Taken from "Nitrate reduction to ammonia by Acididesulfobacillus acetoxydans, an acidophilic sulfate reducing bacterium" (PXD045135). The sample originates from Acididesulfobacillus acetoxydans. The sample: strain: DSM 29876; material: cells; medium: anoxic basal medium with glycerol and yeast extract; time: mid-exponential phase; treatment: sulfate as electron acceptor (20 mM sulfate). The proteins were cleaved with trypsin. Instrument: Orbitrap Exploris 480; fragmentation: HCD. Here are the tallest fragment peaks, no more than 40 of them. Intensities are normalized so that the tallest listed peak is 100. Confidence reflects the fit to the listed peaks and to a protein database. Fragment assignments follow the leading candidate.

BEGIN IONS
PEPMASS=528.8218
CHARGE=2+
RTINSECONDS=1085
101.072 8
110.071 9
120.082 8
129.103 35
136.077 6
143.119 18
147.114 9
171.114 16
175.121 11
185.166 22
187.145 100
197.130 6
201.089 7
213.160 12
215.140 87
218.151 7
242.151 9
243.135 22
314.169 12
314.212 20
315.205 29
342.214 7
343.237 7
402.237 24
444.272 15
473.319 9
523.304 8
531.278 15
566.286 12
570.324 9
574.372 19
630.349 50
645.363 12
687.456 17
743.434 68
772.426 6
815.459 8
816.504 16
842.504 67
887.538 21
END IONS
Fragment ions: 129.103 = y1-H2O+, 147.114 = y1+, 185.166 = LV-CO internal, 187.145 = a2+, 197.130 = b2-H2O+, 213.160 = LV internal, 215.140 = b2+, 218.151 = y2+, 314.212 = b3+, 315.205 = y3+, 402.237 = y4+, 531.278 = y5+, 630.349 = y6+, 743.434 = y7+, 842.504 = y8+
Interpretation: TLVIVESPAK
Match probability: 99%
Elemental formula: C48H85N11O15; Monoisotopic mass: 1055.6227 Da; Mass error: +6.0 ppm; Matched intensity: 65%; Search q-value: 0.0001; Protein's organism: Acididesulfobacillus acetoxydans; Order not fixed by the main ion series: T1-L2